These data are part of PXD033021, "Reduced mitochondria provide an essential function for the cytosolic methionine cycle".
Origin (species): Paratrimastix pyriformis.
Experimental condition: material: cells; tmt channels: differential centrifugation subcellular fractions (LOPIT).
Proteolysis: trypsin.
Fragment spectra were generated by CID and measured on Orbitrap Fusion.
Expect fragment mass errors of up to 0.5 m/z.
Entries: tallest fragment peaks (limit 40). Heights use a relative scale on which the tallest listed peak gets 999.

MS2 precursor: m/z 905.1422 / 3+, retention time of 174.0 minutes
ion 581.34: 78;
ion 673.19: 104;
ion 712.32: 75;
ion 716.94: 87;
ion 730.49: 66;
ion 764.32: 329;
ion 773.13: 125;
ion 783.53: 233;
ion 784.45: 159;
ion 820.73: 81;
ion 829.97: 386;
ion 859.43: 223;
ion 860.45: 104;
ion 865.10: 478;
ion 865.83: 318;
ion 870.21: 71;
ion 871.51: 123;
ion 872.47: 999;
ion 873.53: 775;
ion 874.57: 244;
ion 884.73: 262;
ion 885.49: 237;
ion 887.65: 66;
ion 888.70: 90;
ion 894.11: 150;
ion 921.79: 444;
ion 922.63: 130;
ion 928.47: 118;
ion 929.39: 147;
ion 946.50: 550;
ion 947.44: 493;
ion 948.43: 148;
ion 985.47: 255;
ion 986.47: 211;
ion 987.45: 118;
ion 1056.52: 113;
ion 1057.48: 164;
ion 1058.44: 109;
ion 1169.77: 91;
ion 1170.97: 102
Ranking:
- (+229.16)-EDGSQLSPPGFSIIALPWADDIR 90%
Mods: a TMT 6/10/11-plex tag on the N-terminus
Molecular formula: C120[13C]4H190N29[15N]O38
Calculated monoisotopic mass: 2712.3962 Da
Error: +3.2 ppm
Explained intensity: 45%
Protein match: X-ray repair cross-complementing protein 5 (PAPYR_2269, A0ABQ8UV38)
Ion assignments:
m/z 673.19: b11^2
m/z 773.13: b13^2
m/z 820.73: b14-H2O^2
m/z 859.43: b6
m/z 860.45: b6 isotope
m/z 865.10: b15^2
m/z 872.47: y7
m/z 884.73: y16^2
m/z 921.79: b16^2
m/z 928.47: b7-H2O or y17^2
m/z 929.39: b7-NH3
m/z 946.50: b7
m/z 985.47: y8
m/z 1056.52: y9
m/z 1169.77: y10